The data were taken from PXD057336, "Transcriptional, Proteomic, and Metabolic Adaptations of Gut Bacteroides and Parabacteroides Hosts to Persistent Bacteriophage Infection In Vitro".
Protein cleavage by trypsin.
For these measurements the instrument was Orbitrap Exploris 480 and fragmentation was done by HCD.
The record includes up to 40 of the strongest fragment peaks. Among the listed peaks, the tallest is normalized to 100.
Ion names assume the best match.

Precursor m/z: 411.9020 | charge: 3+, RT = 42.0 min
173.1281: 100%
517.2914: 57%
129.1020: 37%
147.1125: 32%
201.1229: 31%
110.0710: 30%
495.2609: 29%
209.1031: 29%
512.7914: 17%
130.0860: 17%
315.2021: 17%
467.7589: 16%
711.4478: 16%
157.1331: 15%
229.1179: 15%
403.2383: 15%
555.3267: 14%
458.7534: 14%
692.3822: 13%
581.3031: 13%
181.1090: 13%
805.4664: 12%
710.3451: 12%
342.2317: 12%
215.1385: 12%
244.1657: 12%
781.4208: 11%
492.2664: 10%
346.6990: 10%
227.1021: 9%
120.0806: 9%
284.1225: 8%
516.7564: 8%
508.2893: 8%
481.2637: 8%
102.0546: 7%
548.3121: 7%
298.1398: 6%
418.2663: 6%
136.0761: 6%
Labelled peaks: {"y1 +K": 147.1125, "y4 +GTI": 418.2663, "y5 +H": 555.3267, "y6 +H": 692.3822, "y6++": 346.6990, "y7 +L": 805.4664, "y7++": 403.2383, "y8++ +E": 467.7589, "y9++ +V": 517.2914, "b2 +SL": 201.1229, "y1-H2O": 129.1020, "y1-NH3": 130.0860, "y8-H2O++": 458.7534, "y9-H2O++": 508.2893, "a2": 173.1281, "int. TI": 215.1385, "int. VE": 229.1179, "E immonium": 102.0546, "H immonium": 110.0710}
Best hit: SLVELHHGTIK
Certainty: 99%
Theoretical neutral mass: 1232.6877 Da; Mass error: -2.9 ppm; Explained intensity: 62%